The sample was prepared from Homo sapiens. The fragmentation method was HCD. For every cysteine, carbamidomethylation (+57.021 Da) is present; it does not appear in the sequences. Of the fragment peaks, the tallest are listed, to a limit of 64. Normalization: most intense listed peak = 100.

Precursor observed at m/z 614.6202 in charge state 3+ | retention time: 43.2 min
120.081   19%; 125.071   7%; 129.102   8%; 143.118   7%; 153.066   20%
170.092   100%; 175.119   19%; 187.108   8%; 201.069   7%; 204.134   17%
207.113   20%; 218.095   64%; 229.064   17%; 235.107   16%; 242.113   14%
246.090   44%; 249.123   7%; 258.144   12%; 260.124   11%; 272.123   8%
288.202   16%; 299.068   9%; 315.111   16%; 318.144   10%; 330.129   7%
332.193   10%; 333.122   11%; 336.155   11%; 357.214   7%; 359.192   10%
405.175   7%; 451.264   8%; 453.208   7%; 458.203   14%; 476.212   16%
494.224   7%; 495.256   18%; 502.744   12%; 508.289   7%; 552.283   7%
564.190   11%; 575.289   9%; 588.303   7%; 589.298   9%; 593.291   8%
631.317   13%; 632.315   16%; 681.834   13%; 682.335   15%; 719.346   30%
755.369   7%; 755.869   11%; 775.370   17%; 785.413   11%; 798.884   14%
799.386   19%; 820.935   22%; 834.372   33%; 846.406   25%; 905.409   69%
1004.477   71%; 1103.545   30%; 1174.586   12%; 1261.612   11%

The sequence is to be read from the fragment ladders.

The precursor at m/z 614.6202, charge 3+, has a neutral mass of 1840.839 Da.

y ions read from the C-terminal end; the starting point is water plus a proton (19.018):
y2 204.134: +185.116 = maybe G + K; order not shown
y3 332.193: +128.059 = Q
y4 495.256: +163.063 = Y
y5 632.315: +137.059 = H
y6 719.346: +87.031 = S
y7 834.372: +115.026 = D
y8 905.409: +71.037 = A
y9 1004.477: +99.068 = V
y10 1103.545: +99.068 = V
y11 1174.586: +71.041 = A
y12 1261.612: +87.026 = S
Gap between the last y ion and the whole peptide (MH+): 580.23 = a stretch that the mass alone does not identify

b ions read from the N-terminal end; the starting point is a proton (1.007):
b2 246.090: +245.083 = maybe M + N; order not shown
b3 333.122: +87.032 = S

b 333.122 plus y 1261.612 differs from the neutral mass plus two protons by 248.12 = maybe F + T; order not shown

What the steps support is (245.083 Da)S(248.12 Da)SAVVADSHYQ(185.116 Da); they leave the rest open.

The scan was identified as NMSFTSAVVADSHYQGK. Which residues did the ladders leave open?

Gap 245.083 -> NM (245.083)
Gap 248.12 -> FT (248.116)
Gap 185.116 -> GK (185.116)
Calculated mass 1840.841 Da; observed 1840.839 Da.

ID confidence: 99%
Fragment ions: 204.134 (y2), 332.193 (y3), 495.256 (y4), 632.315 (y5), 719.346 (y6), 834.372 (y7), 905.409 (y8), 453.208 (y8++), 1004.477 (y9), 502.744 (y9++), 1103.545 (y10), 1174.586 (y11), 1261.612 (y12), 631.317 (y12++), 681.834 (y13++), 755.369 (y14++), 798.884 (y15++), 246.090 (b2), 333.122 (b3), 129.102 (y1-H2O), 187.108 (y2-NH3), 494.224 (y9-NH3++), 229.064 (b2-NH3), 315.111 (b3-H2O), 218.095 (a2), 207.113 (int SF-CO), 235.107 (int SF), 242.113 (int TSA-H2O), 249.123 (int FT), 258.144 (int SAV), 260.124 (int TSA), 318.144 (int SFT-H2O), 336.155 (int SFT), 357.214 (int SAVV), 359.192 (int TSAV), 120.081 (immonium F), 682.335 (y13++ isotope), 755.869 (y14++ isotope), 799.386 (y15++ isotope)